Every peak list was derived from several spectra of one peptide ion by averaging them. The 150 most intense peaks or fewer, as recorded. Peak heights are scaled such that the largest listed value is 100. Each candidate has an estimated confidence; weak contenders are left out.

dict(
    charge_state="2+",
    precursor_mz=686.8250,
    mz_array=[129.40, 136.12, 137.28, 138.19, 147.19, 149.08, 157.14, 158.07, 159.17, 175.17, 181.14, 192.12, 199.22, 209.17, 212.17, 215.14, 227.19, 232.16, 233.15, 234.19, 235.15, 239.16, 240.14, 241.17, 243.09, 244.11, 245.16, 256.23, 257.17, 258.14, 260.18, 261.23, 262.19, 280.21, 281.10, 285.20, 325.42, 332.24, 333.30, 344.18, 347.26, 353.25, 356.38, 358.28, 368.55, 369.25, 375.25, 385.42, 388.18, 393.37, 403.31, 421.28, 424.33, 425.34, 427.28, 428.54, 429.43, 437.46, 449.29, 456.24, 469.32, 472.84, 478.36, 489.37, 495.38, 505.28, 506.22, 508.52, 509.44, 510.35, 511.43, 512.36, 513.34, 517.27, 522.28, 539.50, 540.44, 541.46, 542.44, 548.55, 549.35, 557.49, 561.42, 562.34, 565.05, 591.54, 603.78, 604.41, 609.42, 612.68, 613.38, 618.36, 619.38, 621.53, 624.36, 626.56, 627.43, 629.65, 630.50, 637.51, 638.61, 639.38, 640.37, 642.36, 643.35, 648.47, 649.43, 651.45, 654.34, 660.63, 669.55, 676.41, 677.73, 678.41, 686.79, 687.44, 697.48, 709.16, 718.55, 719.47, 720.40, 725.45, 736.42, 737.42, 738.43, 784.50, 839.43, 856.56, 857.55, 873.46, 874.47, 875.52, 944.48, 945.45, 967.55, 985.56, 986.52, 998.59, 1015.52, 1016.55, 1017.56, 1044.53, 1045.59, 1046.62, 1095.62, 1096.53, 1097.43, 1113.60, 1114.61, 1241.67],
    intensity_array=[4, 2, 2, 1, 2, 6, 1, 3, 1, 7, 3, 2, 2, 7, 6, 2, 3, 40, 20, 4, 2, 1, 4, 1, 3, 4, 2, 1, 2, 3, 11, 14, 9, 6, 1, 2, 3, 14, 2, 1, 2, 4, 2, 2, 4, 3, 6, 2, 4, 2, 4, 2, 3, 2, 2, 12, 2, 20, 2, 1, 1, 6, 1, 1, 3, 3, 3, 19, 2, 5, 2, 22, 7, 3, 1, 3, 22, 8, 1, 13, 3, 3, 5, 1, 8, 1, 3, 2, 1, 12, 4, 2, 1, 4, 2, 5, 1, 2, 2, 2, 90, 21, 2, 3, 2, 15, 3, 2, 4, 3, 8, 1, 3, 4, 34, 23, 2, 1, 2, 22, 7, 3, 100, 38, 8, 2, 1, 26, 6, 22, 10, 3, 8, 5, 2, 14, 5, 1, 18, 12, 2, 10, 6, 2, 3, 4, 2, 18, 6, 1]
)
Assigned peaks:
y_1	175.17
y_2	262.19
y_3	375.25
y_4	561.42
y_5	648.47
y_6	719.47
y_7	856.56
y_8	985.56
y_9	1113.60
b_2	260.18
b_3	388.18
b_4	517.27
b_5	654.34
b_6	725.45
y_9-H2O	1095.62
y_9-H2O^2+	548.55
b_2-NH3	243.09
a_2	232.16
y_4 isotope	562.34
y_5 isotope	649.43
y_6 isotope	720.40
y_7 isotope	857.55
y_8 isotope	986.52
y_9 isotope	1114.61
Leading candidate: MQQEHASWLSR
P(correct): 0.99
Alternative assignments: n/a
Formula: C58H89N19O18S; Matched intensity: 22%; Bond coverage: 9 of 10; Stretches of unproven order: M1-Q2

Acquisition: The biological source of the sample is Zea mays. Fragmentation used: HCD. Fragment tolerance: 0.5 m/z.